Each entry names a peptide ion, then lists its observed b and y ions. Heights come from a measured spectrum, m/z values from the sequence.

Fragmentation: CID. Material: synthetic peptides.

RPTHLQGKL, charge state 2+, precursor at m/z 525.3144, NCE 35
254.161 <9> = b2, 260.197 <4> = y2, 317.218 <8> = y3, 355.209 <2> = b3, 367.209 <14> = b6^2, 395.720 <11> = b7^2, 445.277 <4> = y4, 447.264 <2> = y8^2, 459.767 <100> = b8^2, 492.268 <14> = b4,
558.361 <4> = y5, 605.352 <18> = b5, 695.420 <2> = y6, 733.410 <28> = b6, 790.432 <11> = b7, 796.468 <4> = y7, 893.520 <2> = y8

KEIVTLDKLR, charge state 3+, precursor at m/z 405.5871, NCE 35
175.119 <2> = y1, 208.653 <3> = y3^2, 266.166 <2> = y4^2, 288.203 <4> = y2, 322.708 <2> = y5^2, 373.232 <3> = y6^2, 400.232 <100> = b7^2, 416.298 <3> = y3, 422.766 <4> = y7^2, 470.297 <2> = b4,
479.308 <7> = y8^2, 531.325 <7> = y4, 543.830 <30> = y9^2, 571.345 <3> = b5, 644.409 <1> = y5, 745.457 <2> = y6

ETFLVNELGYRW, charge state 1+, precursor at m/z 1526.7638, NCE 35
524.262 <2> = y3, 581.283 <4> = y4, 590.318 <2> = b5, 694.367 <36> = y5, 704.361 <2> = b6, 823.410 <4> = y6, 833.404 <3> = b7, 937.453 <5> = y7, 946.488 <2> = b8, 1003.509 <2> = b9,
1036.521 <6> = y8, 1149.605 <13> = y9, 1166.573 <2> = b10, 1296.674 <18> = y10, 1322.674 <100> = b11, 1397.721 <81> = y11

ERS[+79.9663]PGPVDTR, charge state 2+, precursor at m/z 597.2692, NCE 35
175.119 <3> = y1, 276.167 <100> = y2, 286.151 <3> = b2, 304.115 <1> = b5^2, 352.642 <2> = b6^2, 391.194 <4> = y3, 402.176 <3> = b7^2, 453.149 <13> = b3, 454.697 <4> = y8^2, 459.689 <2> = b8^2,
510.213 <7> = b9^2, 532.748 <14> = y9^2, 550.202 <10> = b4, 644.336 <2> = y6, 741.389 <61> = y7, 803.345 <5> = b7, 908.387 <3> = y8, 918.372 <29> = b8, 1019.419 <3> = b9

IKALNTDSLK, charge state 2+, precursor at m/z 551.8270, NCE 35
242.186 <11> = b2, 313.223 <5> = b3, 347.229 <11> = y3, 426.307 <2> = b4, 462.256 <1> = y4, 495.285 <37> = y9^2, 540.350 <3> = b5, 563.304 <3> = y5, 677.346 <11> = y6, 756.425 <13> = b7,
790.430 <17> = y7, 843.457 <3> = b8, 861.468 <100> = y8, 956.541 <6> = b9, 989.563 <2> = y9

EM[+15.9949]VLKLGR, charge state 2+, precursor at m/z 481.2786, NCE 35
175.119 <3> = y1, 232.140 <5> = y2, 277.085 <4> = b2, 293.705 <2> = y5^2, 343.240 <3> = y6^2, 345.224 <13> = y3, 376.154 <5> = b3, 394.223 <2> = b7^2, 416.757 <9> = y7^2, 473.319 <100> = y4,
489.238 <2> = b4, 586.404 <12> = y5, 685.472 <12> = y6, 787.438 <2> = b7, 832.507 <3> = y7